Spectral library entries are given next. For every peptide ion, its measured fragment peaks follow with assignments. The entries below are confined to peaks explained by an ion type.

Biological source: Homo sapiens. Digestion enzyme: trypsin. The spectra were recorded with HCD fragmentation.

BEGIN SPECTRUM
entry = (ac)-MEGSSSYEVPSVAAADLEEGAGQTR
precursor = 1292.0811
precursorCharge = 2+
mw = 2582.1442
276.168  28 = y2;
293.113  65 = internal YE;
303.101  80 = b2;
360.122  230 = b3;
419.162  64 = a4;
429.143  109 = b4-H2O;
447.154  380 = b4;
461.247  118 = y4;
467.176  64 = internal SSYE;
516.175  230 = b5-H2O;
532.286  27 = y5;
534.188  61 = b5;
589.305  143 = y6;
603.210  336 = b6-H2O;
718.346  125 = y7;
766.268  262 = b7-H2O;
784.280  28 = b7;
847.388  74 = y8;
895.315  63 = b8-H2O;
913.325  147 = b8;
960.471  145 = y9;
1012.397  61 = b9;
1075.502  137 = y10;
1146.545  91 = y11;
1217.589  109 = y12;
1288.609  290 = y13;
1571.766  999 = y16;
1670.830  111 = y17
END SPECTRUM
ID confidence: almost certain, 99%

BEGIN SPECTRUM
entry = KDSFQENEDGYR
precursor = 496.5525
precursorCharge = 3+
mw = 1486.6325
120.081  168 = imm(F);
175.120  277 = y1;
226.083  144 = internal EN-H2O;
226.120  74 = b2-H2O;
244.093  65 = internal EN;
244.130  309 = b2;
331.163  120 = b3;
338.183  83 = y2;
395.205  999 = y3;
460.222  145 = b4-H2O;
478.231  241 = b4;
510.232  659 = y4;
589.263  98 = b5-NH3;
606.289  218 = b5;
621.263  120 = y5-H2O;
639.276  273 = y5;
735.332  139 = b6;
736.296  117 = y6-NH3;
753.316  201 = y6;
849.372  64 = b7;
865.337  131 = y7-NH3;
882.359  64 = y7
END SPECTRUM
ID confidence: almost certain, 99%

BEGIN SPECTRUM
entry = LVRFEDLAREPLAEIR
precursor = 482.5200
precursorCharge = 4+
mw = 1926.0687
175.119  454 = y1;
185.165  244 = a2;
288.202  999 = y2;
417.245  215 = y3;
488.283  500 = y4;
527.804  208 = y9²⁺;
550.816  184 = b9²⁺;
572.314  168 = y14³⁺;
584.347  208 = y10²⁺;
605.336  632 = y15³⁺;
615.337  374 = b10²⁺;
663.862  304 = b11²⁺;
698.420  225 = y6;
760.404  341 = b6
END SPECTRUM
ID confidence: highly likely, 90%

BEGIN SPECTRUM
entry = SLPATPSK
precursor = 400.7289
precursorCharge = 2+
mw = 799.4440
129.102  82 = y1-H2O;
130.086  45 = y1-NH3;
141.102  92 = internal PA-CO;
147.113  75 = y1;
169.097  126 = internal PA;
173.129  999 = a2;
185.092  29 = internal PS;
199.108  27 = internal TP;
201.123  131 = b2;
216.134  32 = y2-H2O;
234.144  62 = y2;
252.135  13 = internal PAT-H2O;
270.145  129 = internal PAT;
291.666  156 = y6-H2O²⁺;
300.671  971 = y6²⁺;
313.186  58 = y3-H2O;
331.197  539 = y3;
414.234  63 = y4-H2O;
432.245  225 = y4;
454.228  52 = internal PATPS;
485.272  107 = y5-H2O;
503.283  185 = y5;
582.325  122 = y6-H2O;
600.335  757 = y6
END SPECTRUM
ID confidence: almost certain, 99%

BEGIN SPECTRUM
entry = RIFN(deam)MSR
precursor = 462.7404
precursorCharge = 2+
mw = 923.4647
112.087  100 = imm(R-NH3);
157.109  116 = y1-H2O;
158.093  159 = y1-NH3;
175.119  356 = y1;
245.125  128 = y2-NH3;
253.166  53 = b2-NH3;
262.151  34 = y2;
270.193  35 = b2;
375.182  56 = y3-H2O;
376.161  56 = y3-NH3;
393.192  881 = y3;
417.261  58 = b3;
453.736  126 = precursor-H2O²⁺;
454.228  566 = precursor-NH3²⁺;
508.220  63 = y4;
515.263  263 = b4-NH3;
532.289  999 = b4;
646.300  37 = b5-NH3;
655.288  246 = y5;
663.329  187 = b5;
722.366  87 = a6;
732.351  44 = b6-H2O;
733.342  41 = b6-NH3;
750.361  149 = b6;
768.372  309 = y6
END SPECTRUM
ID confidence: almost certain, 99%